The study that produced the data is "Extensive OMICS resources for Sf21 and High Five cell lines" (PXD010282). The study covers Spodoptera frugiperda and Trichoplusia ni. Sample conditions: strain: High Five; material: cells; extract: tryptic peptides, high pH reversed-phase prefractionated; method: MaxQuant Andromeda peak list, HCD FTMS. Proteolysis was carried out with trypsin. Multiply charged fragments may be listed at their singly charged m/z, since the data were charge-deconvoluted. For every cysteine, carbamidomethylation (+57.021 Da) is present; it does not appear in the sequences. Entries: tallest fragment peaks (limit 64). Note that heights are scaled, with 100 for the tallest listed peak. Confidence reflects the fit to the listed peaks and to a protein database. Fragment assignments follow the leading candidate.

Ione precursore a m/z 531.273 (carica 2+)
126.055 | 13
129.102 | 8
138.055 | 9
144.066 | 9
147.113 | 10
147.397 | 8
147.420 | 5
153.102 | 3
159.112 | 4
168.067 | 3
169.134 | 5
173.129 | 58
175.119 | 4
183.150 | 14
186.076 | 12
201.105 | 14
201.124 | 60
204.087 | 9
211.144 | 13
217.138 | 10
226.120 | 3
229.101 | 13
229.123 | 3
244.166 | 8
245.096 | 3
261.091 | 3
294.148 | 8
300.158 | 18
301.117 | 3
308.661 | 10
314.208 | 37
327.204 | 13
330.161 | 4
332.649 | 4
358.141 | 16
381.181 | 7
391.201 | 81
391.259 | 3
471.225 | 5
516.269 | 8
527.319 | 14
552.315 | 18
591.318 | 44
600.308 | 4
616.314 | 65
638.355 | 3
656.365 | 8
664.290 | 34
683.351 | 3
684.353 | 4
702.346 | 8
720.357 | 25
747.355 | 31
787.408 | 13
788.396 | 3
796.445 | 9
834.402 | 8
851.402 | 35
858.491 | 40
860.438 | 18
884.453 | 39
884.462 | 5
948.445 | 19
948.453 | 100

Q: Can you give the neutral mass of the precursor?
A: 1060.531 Da; that is (m/z − 1.00728) times 2.

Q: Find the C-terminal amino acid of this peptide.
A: K (lysine).

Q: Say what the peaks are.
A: 147.11 is y1; 294.15 is y2; 381.18 is y3; 591.32 is y5; 720.36 is y6; 851.40 is y7; 948.45 is y8; 211.14 is b2; 471.23 is b4; 129.10 is y1-18; 527.32 is y5-64; 656.37 is y6-64; 702.35 is y6-18; 884.45 is y8-64; 183.15 is a2; 358.14 is PME internal

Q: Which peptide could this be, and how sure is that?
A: LPMEPLSM(ox)K (confidence 99%)

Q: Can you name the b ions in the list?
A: b2 and b4.

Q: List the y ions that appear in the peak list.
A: y1, y2, y3, y5, y6, y7 and y8.